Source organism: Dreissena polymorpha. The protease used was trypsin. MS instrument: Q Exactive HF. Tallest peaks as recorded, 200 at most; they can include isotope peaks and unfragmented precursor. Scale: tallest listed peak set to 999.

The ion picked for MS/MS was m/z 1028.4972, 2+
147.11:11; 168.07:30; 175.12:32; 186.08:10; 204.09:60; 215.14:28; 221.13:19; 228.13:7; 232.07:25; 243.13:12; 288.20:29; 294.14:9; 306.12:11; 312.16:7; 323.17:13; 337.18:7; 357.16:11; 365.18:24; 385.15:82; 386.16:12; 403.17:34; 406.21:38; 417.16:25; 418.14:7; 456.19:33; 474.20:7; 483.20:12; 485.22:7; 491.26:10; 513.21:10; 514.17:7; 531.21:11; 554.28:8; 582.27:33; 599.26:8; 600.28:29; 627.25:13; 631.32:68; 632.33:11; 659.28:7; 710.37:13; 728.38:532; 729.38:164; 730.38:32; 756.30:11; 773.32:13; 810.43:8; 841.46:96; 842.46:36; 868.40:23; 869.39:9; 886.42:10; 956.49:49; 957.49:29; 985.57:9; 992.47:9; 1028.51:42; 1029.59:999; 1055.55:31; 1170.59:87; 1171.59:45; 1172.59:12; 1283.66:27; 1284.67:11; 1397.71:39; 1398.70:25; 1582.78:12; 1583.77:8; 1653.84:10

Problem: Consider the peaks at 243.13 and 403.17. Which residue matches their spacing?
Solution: Gap 160.04: cysteine (C) with carbamidomethylation, residue mass 160.03.

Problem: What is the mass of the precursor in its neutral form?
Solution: With 1.00728 as the proton mass, (m/z − 1.00728) × 2 = 2054.980 Da.

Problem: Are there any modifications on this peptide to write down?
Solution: Yes, as follows: carbamidomethylation on C3 and carbamidomethylation on C16.

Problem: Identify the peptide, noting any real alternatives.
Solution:
1) EIC[+57.0215]AGQNIDVDLPPQC[+57.0215]VK: 0.99

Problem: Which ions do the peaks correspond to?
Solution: 147.11 [y1], 406.21 [y3], 631.32 [y5], 728.38 [y6], 841.46 [y7], 956.49 [y8], 1055.55 [y9], 1170.59 [y10], 1283.66 [y11], 1397.71 [y12], 1582.78 [y14], 1653.84 [y15], 243.13 [b2], 403.17 [b3], 474.20 [b4], 659.28 [b6], 773.32 [b7], 886.42 [b8], 385.15 [b3-H2O], 456.19 [b4-H2O], 513.21 [b5-H2O], 756.30 [b7-NH3], 868.40 [b8-H2O], 869.39 [b8-NH3], 215.14 [a2], 228.13 [internal-NI], 232.07 [internal-C[+57.0215]A], 323.17 [internal-PPQ], 417.16 [internal-C[+57.0215]AGQ], 483.20 [internal-PPQC[+57.0215]], 582.27 [internal-PPQC[+57.0215]V], 386.16 [b3-H2O 13C], 632.33 [y5 13C], 729.38 [y6 13C], 730.38 [y6 13C2], 957.49 [y8 13C], 1171.59 [y10 13C], 1172.59 [y10 13C2], 1284.67 [y11 13C]

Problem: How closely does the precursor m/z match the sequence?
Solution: Theoretical m/z = 1028.4955, thus error = +1.6 ppm.